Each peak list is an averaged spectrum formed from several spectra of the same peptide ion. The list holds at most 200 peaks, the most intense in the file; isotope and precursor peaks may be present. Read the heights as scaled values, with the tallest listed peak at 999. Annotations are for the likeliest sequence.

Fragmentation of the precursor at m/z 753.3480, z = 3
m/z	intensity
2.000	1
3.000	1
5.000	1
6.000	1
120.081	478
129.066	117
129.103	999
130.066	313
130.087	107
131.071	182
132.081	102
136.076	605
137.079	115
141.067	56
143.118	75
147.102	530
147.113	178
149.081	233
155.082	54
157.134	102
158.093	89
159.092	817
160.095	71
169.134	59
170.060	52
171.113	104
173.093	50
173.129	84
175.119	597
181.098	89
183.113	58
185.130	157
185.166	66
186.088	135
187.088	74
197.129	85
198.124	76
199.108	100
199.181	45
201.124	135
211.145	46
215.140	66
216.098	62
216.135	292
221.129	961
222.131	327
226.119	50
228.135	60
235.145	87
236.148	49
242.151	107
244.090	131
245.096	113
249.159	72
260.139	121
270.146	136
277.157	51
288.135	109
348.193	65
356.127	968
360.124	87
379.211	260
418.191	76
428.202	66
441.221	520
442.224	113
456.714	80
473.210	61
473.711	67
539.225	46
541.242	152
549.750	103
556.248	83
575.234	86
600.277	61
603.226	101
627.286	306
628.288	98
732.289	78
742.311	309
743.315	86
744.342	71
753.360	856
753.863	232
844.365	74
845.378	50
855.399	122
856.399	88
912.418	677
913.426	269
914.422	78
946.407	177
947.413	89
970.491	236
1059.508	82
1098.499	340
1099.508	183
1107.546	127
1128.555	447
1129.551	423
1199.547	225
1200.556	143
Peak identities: y1-NH3 (158.093), imm. W (159.092), imm. W iso1 (160.095), y1 (175.119), b2-H2O (198.124), b2-NH3 (199.108), b2 (216.135), internal PM(ox)D (360.124), y7 2+ (428.202), y3 (441.221), y3 iso1 (442.224), y8 2+ (456.714), b8 2+ (473.711), y4-NH3 (539.225), y9-NH3 2+ (541.242), y9 2+ (549.750), y4 (556.248), y10 2+ (600.277), internal PM(ox)DGW (603.226), y5 (627.286), y5 iso1 (628.288), y6 (742.311), y6 iso1 (743.315), precursor 3+ (753.360), y7 (855.399), y7 iso1 (856.399), y8 (912.418), y8 iso1 (913.426), y8 iso2 (914.422), b8 (946.407), b8 iso1 (947.413), y9 (1098.499), y9 iso1 (1099.508), y10 (1199.547), y10 iso1 (1200.556)
What it could be:
1) SKPM(ox)DGWQITWGLDADHER (prob. 98%)
Chemical formula: C98H144N28O32S
Matched intensity: 40%
Cleavages seen: 11 of 18
Residues the ladder does not order: S1-K2, P3-Q8, H17-E18

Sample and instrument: The analysed material came from Escherichia coli. Dissociation method: HCD.